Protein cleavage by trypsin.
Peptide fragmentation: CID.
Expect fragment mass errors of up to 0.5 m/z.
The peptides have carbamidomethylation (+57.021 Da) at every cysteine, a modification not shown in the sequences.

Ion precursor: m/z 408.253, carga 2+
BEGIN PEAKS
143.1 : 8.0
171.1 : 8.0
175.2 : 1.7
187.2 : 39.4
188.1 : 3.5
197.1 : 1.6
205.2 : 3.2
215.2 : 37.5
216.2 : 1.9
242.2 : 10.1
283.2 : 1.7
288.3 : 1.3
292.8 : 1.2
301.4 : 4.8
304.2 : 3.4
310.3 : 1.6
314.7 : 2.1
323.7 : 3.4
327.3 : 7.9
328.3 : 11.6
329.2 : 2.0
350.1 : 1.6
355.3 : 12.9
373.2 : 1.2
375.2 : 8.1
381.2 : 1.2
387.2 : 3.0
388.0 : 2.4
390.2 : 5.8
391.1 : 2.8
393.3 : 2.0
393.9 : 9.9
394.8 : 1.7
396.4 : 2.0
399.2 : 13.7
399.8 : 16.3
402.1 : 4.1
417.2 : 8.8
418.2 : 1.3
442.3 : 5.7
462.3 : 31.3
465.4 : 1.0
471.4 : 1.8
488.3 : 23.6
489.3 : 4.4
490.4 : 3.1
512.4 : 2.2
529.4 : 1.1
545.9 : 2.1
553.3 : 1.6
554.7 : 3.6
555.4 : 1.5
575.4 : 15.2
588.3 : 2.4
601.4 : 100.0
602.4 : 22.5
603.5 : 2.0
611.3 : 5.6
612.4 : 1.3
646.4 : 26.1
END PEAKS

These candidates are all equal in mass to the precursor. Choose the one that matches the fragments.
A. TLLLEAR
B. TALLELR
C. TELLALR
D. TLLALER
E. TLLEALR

The answer is D, TLLALER. Matching b and y ions: 7 for A, 4 for B, 3 for C, 10 for D and 7 for E.

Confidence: 0.98
Marked peaks:
- y2, 304.2
- y3, 417.2
- y4, 488.3
- y5, 601.4
- y5^2+, 301.4
- b2, 215.2
- b3, 328.3
- b5, 512.4
- a2, 187.2
- y3 isotope, 418.2
- y4 isotope, 489.3
- y5 isotope, 602.4